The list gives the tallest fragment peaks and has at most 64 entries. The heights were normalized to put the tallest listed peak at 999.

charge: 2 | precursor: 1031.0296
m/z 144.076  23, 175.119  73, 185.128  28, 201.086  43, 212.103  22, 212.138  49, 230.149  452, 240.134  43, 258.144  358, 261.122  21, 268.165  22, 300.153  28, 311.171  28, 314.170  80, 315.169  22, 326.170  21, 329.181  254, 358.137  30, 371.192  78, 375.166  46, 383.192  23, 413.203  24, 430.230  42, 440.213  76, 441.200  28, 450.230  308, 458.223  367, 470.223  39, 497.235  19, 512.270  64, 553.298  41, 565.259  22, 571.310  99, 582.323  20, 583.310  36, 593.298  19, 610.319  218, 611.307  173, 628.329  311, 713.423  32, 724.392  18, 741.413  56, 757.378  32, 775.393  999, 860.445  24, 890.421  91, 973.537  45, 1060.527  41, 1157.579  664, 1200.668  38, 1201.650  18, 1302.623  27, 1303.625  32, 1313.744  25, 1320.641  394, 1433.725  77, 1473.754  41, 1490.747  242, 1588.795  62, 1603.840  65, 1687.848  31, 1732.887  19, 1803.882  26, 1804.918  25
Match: [Carbamidomethyl]-SIAELGIYPAVDPLDSTSR
Match probability: 55%
Precursor neutral mass: 2060.045 Da
Peak annotations: 175.12 y1 | 450.23 y4 | 565.26 y5 | 775.39 y7 | 890.42 y8 | 1060.53 y10 | 1157.58 y11 | 1320.64 y12 | 1433.73 y13 | 1490.75 y14 | 1603.84 y15 | 1732.89 y16 | 258.14 b2 | 329.18 b3 | 458.22 b4 | 571.31 b5 | 628.33 b6 | 741.41 b7 | 757.38 y7-H2O | 1302.62 y12-H2O | 1303.63 y12-NH3 | 240.13 b2-H2O | 311.17 b3-H2O | 440.21 b4-H2O | 553.30 b5-H2O | 610.32 b6-H2O | 230.15 a2 | 430.23 a4 | 713.42 a7 | 185.13 int. IA | 201.09 int. AE | 261.12 int. YP | 268.17 int. PAV | 300.15 int. ELG | 314.17 int. IAE | 326.17 int. DPL | 371.19 int. AELG | 383.19 int. PAVD | 413.20 int. PLDS | 441.20 int. DPLD

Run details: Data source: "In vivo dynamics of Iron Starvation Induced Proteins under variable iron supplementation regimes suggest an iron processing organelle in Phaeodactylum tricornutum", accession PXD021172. Organism(s): Phaeodactylum tricornutum. Experimental condition: material: cells. Proteolysis: trypsin. Spectra from Q Exactive Plus.